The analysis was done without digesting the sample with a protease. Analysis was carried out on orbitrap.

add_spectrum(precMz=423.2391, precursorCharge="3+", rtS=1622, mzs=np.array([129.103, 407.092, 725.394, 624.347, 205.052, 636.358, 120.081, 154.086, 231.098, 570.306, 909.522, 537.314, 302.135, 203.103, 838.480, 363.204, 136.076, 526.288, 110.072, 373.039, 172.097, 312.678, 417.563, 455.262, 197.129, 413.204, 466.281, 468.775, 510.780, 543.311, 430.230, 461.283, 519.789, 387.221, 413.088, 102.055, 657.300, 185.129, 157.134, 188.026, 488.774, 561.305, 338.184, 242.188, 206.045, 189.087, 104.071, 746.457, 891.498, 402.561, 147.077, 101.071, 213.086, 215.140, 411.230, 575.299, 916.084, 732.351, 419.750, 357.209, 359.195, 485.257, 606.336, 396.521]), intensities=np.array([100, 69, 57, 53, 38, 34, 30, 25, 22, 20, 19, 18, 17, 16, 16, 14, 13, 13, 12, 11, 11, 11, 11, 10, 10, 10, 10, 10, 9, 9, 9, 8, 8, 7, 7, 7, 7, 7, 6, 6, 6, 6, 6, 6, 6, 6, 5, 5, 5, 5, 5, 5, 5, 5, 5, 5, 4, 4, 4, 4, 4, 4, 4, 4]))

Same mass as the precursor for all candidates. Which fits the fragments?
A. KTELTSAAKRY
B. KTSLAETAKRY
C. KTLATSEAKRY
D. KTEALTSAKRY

Result: D, KTEALTSAKRY. Totals of matched b and y ions: 8 for A, 5 for B, 5 for C and 16 for D.

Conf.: very high
Assigned peaks: E immonium at 102.055, Y immonium at 136.076, internal-TEA at 302.135, y5++ at 312.678, y2 at 338.184, b3 at 359.195, y6++ at 363.204, y7-NH3++ at 411.230, b4-NH3 at 413.204, precursor-NH3+++ at 417.563, y7++ at 419.750, b4 at 430.230, y8++ at 455.262, y3 at 466.281, y9-H2O++ at 510.780, y9++ at 519.789, b5-NH3 at 526.288, y4 at 537.314, b5 at 543.311, y10-H2O++ at 561.305, y10++ at 570.306, y5-H2O at 606.336, y5 at 624.347, y6 at 725.394, y7 at 838.480, y8-H2O at 891.498, y8 at 909.522